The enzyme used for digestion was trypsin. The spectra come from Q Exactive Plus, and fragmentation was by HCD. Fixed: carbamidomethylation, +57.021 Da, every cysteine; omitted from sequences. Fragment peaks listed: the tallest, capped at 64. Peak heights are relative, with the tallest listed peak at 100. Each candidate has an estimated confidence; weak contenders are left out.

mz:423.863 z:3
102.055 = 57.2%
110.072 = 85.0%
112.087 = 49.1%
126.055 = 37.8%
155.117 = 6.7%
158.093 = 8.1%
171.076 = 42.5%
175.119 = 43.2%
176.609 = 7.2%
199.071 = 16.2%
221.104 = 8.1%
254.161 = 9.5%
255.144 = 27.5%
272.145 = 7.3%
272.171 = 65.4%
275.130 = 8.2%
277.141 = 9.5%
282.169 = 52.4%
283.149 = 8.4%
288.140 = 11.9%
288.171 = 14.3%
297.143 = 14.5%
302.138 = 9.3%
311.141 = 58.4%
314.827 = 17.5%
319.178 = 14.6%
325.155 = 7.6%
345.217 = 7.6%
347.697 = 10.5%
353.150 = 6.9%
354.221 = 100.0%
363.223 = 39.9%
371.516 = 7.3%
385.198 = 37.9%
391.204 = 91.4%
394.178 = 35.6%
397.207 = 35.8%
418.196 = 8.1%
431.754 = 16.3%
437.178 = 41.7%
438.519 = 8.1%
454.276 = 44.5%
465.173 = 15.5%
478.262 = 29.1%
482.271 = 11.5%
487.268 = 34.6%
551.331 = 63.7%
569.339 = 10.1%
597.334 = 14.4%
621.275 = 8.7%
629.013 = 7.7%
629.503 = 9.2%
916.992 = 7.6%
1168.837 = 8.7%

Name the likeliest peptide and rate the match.
(-17.03)-QSEHRPS(+79.97)LPR, probability 98%

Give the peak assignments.
175.119 y1, 272.171 y2, 325.155 y5^2+, 314.827 y7^3+, 199.071 b2, 465.173 b4, 621.275 b5, 311.141 b5^2+, 158.093 y1-17, 254.161 y2-18, 255.144 y2-17, 454.276 y4-98, 551.331 y5-98, 354.221 y6-98^2+, 487.268 y8-98^2+, 302.138 b5-18^2+, 394.178 b7-98^2+, 171.076 a2, 437.178 a4, 391.204 p-98^3+, 102.055 Imm-E, 110.072 Imm-H, 112.087 Imm-R-17